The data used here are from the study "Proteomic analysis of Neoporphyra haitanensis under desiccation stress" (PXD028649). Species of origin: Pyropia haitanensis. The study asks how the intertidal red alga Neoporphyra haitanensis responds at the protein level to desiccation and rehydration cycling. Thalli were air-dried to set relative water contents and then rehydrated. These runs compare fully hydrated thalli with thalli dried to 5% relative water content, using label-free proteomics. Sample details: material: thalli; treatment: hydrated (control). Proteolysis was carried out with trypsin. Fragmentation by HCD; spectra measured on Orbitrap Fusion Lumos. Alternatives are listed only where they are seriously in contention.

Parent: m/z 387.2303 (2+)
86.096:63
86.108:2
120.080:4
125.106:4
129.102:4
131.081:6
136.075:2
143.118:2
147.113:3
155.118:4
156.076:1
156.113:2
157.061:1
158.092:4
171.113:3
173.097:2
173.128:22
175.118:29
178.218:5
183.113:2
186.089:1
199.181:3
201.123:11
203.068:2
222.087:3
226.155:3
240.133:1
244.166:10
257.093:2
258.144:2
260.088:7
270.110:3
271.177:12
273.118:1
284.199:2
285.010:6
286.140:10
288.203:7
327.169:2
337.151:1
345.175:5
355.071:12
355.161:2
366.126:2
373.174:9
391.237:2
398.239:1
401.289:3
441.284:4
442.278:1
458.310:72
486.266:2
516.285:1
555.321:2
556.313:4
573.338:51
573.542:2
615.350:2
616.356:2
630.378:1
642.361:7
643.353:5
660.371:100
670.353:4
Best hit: LSDGLIR
Match probability: 0.99
Modifications: none | Formula: C33H60N10O11 | Monoisotopic mass: 772.4443 Da | Precursor mass error: +2.3 ppm | Intensity explained: 77% | Bond coverage: 6 of 6 | Order not shown by the fragments: none
Annotated peaks: 175.118 y1 +R, 288.203 y2 +I, 401.289 y3 +L, 458.310 y4 +G, 573.338 y5 +D, 660.371 y6 +S, 201.123 b2 +LS, 373.174 b4 +DG, 158.092 y1-NH3, 271.177 y2-NH3, 441.284 y4-NH3, 556.313 y5-NH3, 642.361 y6-H2O, 183.113 b2-H2O, 355.161 b4-H2O, 173.128 a2, 143.118 int GL-CO, 171.113 int GL, 203.068 int SD, 260.088 int SDG, 284.199 int GLI, 286.140 int DGL, 86.096 L/I immonium